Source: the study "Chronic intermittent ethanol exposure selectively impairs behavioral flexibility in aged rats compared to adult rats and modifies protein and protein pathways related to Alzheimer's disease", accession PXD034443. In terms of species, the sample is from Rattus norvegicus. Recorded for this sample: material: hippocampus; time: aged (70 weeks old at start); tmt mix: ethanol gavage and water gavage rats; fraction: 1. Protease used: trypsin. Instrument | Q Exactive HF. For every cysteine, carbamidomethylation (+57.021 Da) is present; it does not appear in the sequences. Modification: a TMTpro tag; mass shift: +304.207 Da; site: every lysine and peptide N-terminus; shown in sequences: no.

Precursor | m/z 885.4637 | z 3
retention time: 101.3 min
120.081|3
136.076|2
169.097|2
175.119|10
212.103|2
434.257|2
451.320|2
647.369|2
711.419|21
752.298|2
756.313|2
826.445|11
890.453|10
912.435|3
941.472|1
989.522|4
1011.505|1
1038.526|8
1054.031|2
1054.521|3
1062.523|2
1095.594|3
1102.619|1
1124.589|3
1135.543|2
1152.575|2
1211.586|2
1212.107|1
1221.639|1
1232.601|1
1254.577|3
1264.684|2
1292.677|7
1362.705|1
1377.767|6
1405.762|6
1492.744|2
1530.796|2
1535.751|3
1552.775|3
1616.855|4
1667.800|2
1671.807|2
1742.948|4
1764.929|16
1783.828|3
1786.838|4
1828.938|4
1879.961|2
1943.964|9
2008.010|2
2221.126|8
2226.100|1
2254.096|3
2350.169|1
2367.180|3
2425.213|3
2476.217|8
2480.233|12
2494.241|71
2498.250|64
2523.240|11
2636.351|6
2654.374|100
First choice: ENVQDVLPALPNPDDYFLLR + a sodium ion in place of a proton (+21.982 Da) (site open) - 90%
Labelled peaks:
120.08 → immonium F
136.08 → immonium Y
175.12 → y(1)
434.26 → b(1)
647.37 → b(3)
711.42 → y(5)
826.45 → y(6)
912.44 → b(5)
941.47 → y(7)
1011.51 → b(6)
1038.53 → y(8)
1124.59 → b(7)
1135.54 → y(9)-NH3
1152.58 → y(9)
1221.64 → b(8)
1232.60 → y(10)-NH3
1264.68 → a(9)
1292.68 → b(9)
1362.71 → y(11)
1377.77 → a(10)
1405.76 → b(10)
1530.80 → y(13)
1616.86 → b(12)
1742.95 → y(15)
1828.94 → b(14)
1879.96 → y(16)
1943.96 → b(15)
2008.01 → y(17)
2221.13 → y(19)
2226.10 → a(17)
2254.10 → b(17)
2350.17 → b(18)-NH3
2367.18 → b(18)
2654.37 → parent